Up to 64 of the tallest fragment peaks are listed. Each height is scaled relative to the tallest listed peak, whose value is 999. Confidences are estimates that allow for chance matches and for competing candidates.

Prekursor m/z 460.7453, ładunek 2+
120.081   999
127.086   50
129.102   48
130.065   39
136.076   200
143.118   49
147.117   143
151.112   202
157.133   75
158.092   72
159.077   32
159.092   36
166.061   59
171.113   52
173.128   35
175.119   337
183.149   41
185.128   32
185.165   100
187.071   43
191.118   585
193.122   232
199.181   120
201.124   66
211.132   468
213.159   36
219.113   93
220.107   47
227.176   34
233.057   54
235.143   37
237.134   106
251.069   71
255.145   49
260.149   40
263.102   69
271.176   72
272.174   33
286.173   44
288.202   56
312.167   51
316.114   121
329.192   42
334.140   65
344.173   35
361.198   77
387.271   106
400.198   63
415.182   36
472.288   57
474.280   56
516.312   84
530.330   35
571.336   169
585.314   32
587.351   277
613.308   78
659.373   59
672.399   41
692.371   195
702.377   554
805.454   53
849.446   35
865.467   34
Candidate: AFDAEVLR - confident
Modified residues: none | Precursor error: -0.3 ppm | Backbone bonds with an ion: 7 of 7 | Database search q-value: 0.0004 | Protein's organism: Salpingoeca rosetta
Assignments: 120.081 (F immonium), 158.092 (y1-NH3+), 159.077 (int DA-CO), 175.119 (y1+), 185.165 (int VL-CO), 187.071 (int DA), 191.118 (a2+), 213.159 (int VL), 219.113 (b2+), 263.102 (int FD), 271.176 (y2-NH3+), 288.202 (y2+), 316.114 (int DAE), 334.140 (b3+), 387.271 (y3+), 415.182 (int DAEV), 516.312 (y4+), 587.351 (y5+), 702.377 (y6+), 849.446 (y7+)

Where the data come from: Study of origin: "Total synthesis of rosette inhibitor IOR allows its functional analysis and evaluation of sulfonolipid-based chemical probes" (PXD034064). Protease: trypsin.